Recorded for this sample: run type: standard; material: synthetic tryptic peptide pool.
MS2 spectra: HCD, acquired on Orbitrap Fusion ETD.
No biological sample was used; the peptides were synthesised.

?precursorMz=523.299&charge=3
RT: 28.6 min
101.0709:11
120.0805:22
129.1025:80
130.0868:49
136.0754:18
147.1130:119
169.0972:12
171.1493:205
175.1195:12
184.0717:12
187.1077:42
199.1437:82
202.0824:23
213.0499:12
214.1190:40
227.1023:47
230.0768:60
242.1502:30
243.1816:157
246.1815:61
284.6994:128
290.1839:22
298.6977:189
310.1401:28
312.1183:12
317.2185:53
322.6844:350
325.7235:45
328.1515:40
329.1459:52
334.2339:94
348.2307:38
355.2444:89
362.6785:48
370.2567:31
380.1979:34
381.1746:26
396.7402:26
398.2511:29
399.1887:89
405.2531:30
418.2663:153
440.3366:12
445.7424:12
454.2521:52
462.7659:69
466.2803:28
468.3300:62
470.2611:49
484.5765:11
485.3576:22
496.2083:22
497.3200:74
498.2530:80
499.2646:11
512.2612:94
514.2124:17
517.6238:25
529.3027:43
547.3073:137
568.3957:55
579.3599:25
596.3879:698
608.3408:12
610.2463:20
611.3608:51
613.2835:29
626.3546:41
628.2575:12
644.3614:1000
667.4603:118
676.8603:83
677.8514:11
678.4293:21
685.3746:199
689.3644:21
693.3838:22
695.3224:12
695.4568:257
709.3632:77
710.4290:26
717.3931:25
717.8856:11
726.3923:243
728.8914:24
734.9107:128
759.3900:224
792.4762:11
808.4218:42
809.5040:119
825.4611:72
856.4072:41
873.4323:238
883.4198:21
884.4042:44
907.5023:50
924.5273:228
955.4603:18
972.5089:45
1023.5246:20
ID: VVRLQVNDPETAVK
Match probability: 99%
Monoisotopic mass: 1566.8730 Da | Share of listed intensity explained: 81% | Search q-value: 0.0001 | Measured neutral mass: 1566.875 Da | Residues whose order the peaks leave open: none
Identified fragments:
644.3614,y6
596.3879,b5
322.6844,y6^2
695.4568,b6
726.3923,y13-NH3^2
873.4323,y8
924.5273,b8
759.3900,y7
171.1493,a2
685.3746,y12^2
298.6977,b5^2
418.2663,y4
547.3073,y5
734.9107,y13^2
809.5040,b7
147.1130,y1
667.4603,a6
399.1887,int. PETA
355.2444,b3
676.8603,y12-NH3^2
199.1437,b2
498.2530,int. PETAV
129.1025,y1-H2O
497.3200,int. VRLQ
462.7659,b8^2
468.3300,b4
246.1815,y2
230.0768,int. ND
568.3957,a5
317.2185,y3
454.2521,b8-NH3^2
329.1459,int. VND
907.5023,b8-NH3
130.0868,y1-NH3
227.1023,int. PE
972.5089,y9
529.3027,y5-H2O
856.4072,y8-NH3
214.1190,int. VN
328.1515,int. PET
348.2307,b6^2
380.1979,y7^2
405.2531,b7^2
242.1502,int. LQ
398.2511,int. RLQ
310.1401,int. PET-H2O
396.7402,b7-NH3^2
517.6238,prec-NH3^3
579.3599,b5-NH3
202.0824,int. ND-CO
290.1839,b5-NH3^2
678.4293,b6-NH3
440.3366,a4
101.0709,immonium Q
499.2646,int. PETAV+i
792.4762,b7-NH3